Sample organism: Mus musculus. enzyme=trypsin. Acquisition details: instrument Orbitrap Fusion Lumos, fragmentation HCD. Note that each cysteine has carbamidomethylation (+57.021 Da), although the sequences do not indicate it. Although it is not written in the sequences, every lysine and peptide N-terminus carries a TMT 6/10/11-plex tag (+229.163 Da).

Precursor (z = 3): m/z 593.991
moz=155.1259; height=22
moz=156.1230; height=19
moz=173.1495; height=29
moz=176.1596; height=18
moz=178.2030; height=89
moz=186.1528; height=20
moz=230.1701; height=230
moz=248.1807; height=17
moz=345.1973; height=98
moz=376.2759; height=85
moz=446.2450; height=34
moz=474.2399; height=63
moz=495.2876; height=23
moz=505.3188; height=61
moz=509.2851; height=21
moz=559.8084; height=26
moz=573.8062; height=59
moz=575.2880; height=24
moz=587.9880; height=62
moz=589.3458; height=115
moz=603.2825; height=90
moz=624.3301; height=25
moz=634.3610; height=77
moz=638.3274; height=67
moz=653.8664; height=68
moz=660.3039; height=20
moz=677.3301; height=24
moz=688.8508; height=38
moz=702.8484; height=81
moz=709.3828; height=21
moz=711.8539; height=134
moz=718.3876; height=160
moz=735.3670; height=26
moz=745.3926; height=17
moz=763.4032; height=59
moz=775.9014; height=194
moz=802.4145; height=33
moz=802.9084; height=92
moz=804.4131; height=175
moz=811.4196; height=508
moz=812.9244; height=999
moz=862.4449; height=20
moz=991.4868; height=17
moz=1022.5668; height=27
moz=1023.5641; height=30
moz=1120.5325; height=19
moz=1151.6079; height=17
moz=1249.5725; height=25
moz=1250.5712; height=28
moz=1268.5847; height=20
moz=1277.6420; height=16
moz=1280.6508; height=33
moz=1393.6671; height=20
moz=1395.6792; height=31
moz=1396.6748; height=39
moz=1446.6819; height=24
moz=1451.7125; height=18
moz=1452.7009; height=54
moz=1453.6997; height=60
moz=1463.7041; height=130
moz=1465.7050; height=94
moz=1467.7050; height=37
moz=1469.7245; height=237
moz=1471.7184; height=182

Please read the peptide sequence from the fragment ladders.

Precursor m/z 593.991, charge 3+, neutral mass 1778.951 Da.

In the y series, reading runs from the C-terminus and begins at water plus a proton (19.018):
y1 376.2759: +357.2581 = K(+229.16)
y2 505.3188: +129.0429 = E
y3 634.3610: +129.0422 = E
y4 763.4032: +129.0422 = E
MH+ minus the last y ion: 1016.56 = an unresolved gap

b ladder, starting at 1.007 for a proton, read from the N-terminus:
b1 345.1973: +344.1900 = D with the terminal +229.16
b2 474.2399: +129.0426 = E
b3 603.2825: +129.0426 = E
b4 660.3039: +57.0214 = G

Between the cleavages of b 660.3039 and y 763.4032, by the precursor mass: 357.26 = K(+229.16)

Peptide matched to the spectrum: DEEGKEEEK, computed mass 1778.951 Da.

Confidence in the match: 99%
Identified fragments: cleaved tag = 230.1701, b1 = 345.1973, y1 = 376.2759, a2 = 446.2450, b2 = 474.2399, y2 = 505.3188, b5^2 = 509.2851, b6^2 = 573.8062, a3 = 575.2880, prec-18^3 = 587.9880, y6^2 = 589.3458, b3 = 603.2825, y3 = 634.3610, b7^2 = 638.3274, y7^2 = 653.8664, b4 = 660.3039, b8^2 = 702.8484, y8-18^2 = 709.3828, y8^2 = 718.3876, y4-18 = 745.3926, y4 = 763.4032